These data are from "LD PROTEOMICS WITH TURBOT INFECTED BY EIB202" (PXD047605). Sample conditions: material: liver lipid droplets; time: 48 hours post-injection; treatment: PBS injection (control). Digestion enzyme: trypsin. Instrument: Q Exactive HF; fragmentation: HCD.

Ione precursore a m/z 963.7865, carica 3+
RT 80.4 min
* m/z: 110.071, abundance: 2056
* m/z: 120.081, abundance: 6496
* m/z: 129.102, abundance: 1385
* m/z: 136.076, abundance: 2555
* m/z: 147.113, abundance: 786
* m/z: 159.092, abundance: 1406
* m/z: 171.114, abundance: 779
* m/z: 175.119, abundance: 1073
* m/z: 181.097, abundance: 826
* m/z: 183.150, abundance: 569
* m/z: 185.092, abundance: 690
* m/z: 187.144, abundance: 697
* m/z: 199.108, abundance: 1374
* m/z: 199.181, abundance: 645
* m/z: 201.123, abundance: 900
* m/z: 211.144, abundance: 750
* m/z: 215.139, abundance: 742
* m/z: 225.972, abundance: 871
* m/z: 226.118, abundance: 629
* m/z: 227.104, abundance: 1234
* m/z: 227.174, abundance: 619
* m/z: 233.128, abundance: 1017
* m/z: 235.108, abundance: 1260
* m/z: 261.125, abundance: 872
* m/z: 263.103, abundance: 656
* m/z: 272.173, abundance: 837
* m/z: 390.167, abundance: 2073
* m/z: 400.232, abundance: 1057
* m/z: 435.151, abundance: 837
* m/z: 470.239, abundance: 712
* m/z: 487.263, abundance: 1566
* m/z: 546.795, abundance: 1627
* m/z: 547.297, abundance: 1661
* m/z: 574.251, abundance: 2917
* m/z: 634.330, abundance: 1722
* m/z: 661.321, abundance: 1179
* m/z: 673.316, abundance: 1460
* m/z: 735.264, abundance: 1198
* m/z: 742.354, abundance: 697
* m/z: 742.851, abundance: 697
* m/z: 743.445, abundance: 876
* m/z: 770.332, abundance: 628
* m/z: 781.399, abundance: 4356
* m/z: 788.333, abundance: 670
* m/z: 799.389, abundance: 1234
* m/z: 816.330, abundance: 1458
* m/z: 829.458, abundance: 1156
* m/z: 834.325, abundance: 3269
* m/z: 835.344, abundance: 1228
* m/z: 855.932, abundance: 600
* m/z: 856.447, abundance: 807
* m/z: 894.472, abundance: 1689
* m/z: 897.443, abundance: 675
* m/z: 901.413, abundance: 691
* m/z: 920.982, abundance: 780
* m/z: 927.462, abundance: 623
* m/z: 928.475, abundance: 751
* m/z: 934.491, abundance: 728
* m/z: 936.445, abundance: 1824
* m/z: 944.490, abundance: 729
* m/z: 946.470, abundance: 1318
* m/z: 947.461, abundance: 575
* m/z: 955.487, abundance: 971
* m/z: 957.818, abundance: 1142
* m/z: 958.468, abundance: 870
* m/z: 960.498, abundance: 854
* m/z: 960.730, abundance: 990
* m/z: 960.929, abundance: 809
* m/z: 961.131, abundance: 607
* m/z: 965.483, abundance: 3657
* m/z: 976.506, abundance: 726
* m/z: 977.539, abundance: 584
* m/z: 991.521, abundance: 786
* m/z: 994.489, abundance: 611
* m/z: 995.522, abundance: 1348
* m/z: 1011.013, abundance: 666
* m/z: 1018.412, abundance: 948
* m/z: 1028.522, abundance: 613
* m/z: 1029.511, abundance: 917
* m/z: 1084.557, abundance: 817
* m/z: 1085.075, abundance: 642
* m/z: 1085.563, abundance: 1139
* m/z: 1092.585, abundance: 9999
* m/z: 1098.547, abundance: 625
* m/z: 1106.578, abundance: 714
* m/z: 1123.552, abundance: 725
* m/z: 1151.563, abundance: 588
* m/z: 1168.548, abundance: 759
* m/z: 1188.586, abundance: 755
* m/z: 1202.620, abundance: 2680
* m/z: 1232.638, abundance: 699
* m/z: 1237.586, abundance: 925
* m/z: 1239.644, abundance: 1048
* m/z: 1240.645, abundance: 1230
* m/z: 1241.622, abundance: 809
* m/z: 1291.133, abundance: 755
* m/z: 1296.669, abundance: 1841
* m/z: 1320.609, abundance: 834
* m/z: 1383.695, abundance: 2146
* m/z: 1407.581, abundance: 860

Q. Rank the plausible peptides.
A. M[Oxidation]DATANDVPSPYEVSGFPTIFFSPAGR
How sure: 99%
Runners-up: none

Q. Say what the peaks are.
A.
120.081	immonium F
136.076	immonium Y
175.119	y1
226.118	internal-PAG
390.167	internal-PYE
400.232	y4
435.151	b4
470.239	y5-NH3
487.263	y5
546.795	y10^2
547.297	y10^2 M+1
574.251	internal-PSPYE
634.330	y6
673.316	internal-PSPYEV
735.264	b7
770.332	b8-CH4SO
781.399	y7
816.330	b8-H2O
834.325	b8
894.472	y8
927.462	y17-H2O^2
977.539	y9-H2O
995.522	y9
1018.412	b10
1028.522	y19^2
1092.585	y10
1239.644	y11
1240.645	y11 M+1
1296.669	y12
1383.695	y13
1407.581	b13

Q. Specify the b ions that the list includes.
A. b4, b7, b8, b10 and b13.

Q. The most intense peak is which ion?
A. What appears at m/z 1092.585 is y10, namely the last 10 residues (PTIFFSPAGR), charge 1+.